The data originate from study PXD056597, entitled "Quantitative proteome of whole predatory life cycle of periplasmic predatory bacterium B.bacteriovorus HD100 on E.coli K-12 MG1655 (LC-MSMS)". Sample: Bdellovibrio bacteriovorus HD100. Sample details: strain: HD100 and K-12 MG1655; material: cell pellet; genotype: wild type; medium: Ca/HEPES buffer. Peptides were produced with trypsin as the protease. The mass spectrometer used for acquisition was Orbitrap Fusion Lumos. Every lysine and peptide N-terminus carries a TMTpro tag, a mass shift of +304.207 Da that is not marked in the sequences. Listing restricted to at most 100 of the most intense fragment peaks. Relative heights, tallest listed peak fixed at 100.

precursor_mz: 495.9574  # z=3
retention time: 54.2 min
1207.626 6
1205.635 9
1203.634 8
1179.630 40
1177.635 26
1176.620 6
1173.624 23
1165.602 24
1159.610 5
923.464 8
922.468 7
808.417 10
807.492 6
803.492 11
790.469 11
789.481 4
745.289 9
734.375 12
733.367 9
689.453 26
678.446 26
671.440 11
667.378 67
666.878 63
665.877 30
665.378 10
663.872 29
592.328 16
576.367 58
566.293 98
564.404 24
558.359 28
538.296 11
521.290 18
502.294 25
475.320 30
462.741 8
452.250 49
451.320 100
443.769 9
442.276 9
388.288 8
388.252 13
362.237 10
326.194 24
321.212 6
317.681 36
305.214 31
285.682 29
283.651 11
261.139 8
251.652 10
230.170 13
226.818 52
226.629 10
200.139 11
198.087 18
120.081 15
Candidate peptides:
1. M(ox)NIENLK - 0.95
PTMs: oxidation on M1
Chemical formula: C52[13C]14H114N12[15N]4O19S
Monoisotopic mass: 1484.8518 Da
Mass error: -1.0 ppm
Explained intensity: 32%
Bond coverage: 6 of 6
Observed mass: 1484.850 Da
Fragment matches: 305.214 (whole tag); 451.320 (y1); 452.250 (b1); 502.294 (b2-CH4SO); 538.296 (a2); 564.404 (y2); 566.293 (b2); 678.446 (y3); 789.481 (y4-H2O); 790.469 (y4-NH3); 807.492 (y4); 808.417 (b4); 922.468 (b5); 923.464 (b5 M+1)